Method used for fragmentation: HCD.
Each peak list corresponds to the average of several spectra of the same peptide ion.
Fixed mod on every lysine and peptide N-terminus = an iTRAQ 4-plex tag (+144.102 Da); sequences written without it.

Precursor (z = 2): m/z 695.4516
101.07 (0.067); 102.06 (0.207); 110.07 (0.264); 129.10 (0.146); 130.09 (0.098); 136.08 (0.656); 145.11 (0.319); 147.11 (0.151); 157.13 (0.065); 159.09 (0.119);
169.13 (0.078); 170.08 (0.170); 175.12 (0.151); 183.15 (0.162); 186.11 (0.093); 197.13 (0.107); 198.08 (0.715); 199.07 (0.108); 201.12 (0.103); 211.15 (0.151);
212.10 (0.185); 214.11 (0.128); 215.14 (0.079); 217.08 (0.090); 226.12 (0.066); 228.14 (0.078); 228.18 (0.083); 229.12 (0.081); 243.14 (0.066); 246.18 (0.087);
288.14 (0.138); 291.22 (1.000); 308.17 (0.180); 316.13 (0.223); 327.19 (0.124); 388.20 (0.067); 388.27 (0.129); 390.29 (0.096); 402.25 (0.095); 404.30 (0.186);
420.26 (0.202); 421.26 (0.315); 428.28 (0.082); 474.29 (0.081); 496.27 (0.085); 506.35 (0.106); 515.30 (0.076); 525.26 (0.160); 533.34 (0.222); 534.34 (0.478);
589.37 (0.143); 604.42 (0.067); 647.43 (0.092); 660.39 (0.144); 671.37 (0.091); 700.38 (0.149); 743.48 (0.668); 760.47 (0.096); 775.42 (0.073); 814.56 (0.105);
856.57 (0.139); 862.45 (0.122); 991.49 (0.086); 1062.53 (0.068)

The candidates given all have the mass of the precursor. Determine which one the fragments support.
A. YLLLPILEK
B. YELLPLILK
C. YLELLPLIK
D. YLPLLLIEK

Candidate A. For the b and y ions, the match counts are 9 for A, 3 for B, 4 for C and 5 for D.

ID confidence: 99%
Assignments: {"immonium E": 102.06, "immonium Y": 136.08, "tag ion": 145.11, "y1": 291.22, "b1": 308.17, "y2-H2O": 402.25, "y2": 420.26, "b2": 421.26, "a3": 506.35, "y3": 533.34, "b3": 534.34, "b4": 647.43, "y5": 743.48, "y6": 856.57}